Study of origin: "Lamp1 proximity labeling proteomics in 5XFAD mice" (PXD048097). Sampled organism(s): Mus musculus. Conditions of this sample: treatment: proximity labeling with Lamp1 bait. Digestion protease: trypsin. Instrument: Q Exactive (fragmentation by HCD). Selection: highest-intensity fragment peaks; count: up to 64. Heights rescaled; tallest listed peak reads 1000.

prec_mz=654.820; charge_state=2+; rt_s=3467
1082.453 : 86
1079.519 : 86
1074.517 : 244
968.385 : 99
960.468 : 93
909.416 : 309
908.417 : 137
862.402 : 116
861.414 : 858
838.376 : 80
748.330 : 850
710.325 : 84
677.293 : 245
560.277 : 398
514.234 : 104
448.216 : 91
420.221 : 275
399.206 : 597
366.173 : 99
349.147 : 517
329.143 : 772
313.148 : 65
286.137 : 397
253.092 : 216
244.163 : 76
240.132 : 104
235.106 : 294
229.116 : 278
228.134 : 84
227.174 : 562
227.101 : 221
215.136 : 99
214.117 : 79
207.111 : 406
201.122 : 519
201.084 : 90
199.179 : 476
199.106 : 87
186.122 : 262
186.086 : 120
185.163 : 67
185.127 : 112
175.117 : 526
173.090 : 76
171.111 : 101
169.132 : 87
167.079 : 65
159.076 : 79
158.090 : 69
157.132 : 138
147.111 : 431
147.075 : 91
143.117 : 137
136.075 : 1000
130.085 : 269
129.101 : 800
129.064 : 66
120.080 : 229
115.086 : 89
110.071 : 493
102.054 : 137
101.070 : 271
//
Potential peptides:
1. YANVIAYDHSR [confident, 99%]
Mods: none
Matched intensity: 41%
Backbone bonds with an ion: 8 of 10
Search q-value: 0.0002
Neutral mass: 1307.625 Da
Order not shown by the fragments: Y1-A2, H9-S10
Peak assignments:
  110.071 Imm-H
  136.075 Imm-Y
  158.090 y1-NH3
  175.117 y1
  207.111 a2
  235.106 b2
  349.147 b3
  399.206 y3
  420.221 a4
  448.216 b4
  514.234 y4
  677.293 y5
  748.330 y6
  861.414 y7
  1074.517 y9